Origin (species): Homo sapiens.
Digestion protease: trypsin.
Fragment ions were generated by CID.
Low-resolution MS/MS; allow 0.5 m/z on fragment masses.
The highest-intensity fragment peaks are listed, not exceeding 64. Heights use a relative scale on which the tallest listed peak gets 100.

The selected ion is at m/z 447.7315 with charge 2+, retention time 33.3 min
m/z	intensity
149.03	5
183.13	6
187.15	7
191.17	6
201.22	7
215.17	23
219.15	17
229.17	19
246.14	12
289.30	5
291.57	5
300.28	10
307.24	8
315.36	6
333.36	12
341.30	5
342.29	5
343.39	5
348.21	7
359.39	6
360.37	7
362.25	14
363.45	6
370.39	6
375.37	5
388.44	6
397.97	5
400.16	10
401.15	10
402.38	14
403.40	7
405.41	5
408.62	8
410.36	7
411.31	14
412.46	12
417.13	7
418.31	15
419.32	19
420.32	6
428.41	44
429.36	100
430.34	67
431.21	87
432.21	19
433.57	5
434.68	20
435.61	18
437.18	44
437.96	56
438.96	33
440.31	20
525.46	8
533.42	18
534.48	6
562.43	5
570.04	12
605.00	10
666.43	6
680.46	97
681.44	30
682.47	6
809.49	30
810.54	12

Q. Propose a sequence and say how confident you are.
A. VDFVTADK [98%]

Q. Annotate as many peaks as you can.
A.
m/z 187.15: a2
m/z 215.17: b2
m/z 333.36: y3
m/z 362.25: b3
m/z 533.42: y5
m/z 562.43: b5
m/z 680.46: y6
m/z 681.44: y6 isotope

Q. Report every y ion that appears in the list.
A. y3, y5 and y6.

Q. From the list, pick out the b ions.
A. b2, b3 and b5.